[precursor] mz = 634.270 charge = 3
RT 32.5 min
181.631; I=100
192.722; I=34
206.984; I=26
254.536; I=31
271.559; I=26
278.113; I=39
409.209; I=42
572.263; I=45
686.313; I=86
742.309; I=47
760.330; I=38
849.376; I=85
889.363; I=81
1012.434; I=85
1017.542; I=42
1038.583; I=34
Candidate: ADRNDSTEYYNYFDK (strong)
Elemental formula: C83H113N21O31; Source protein: Mitochondrial import receptor subunit TOM70 (TOM70, P07213); Residues: 374-388; Taxon: Saccharomyces cerevisiae; Stretches of unproven order: A1-T7, F13-K15
Matched peaks: 278.113: b5-17^2 | 409.209: y3 | 572.263: y4 | 686.313: y5 | 742.309: b7-18 | 760.330: b7 | 849.376: y6 | 889.363: b8 | 1012.434: y7

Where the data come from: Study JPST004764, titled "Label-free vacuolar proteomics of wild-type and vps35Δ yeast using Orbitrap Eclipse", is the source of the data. The origin of the sample is Saccharomyces cerevisiae. Sample details: strain: BY4741; material: isolated vacuoles; genotype: vps35 deletion; time: stationary phase. The proteins had been digested by trypsin. Fragmentation was carried out by HCD, with Orbitrap Eclipse as the instrument.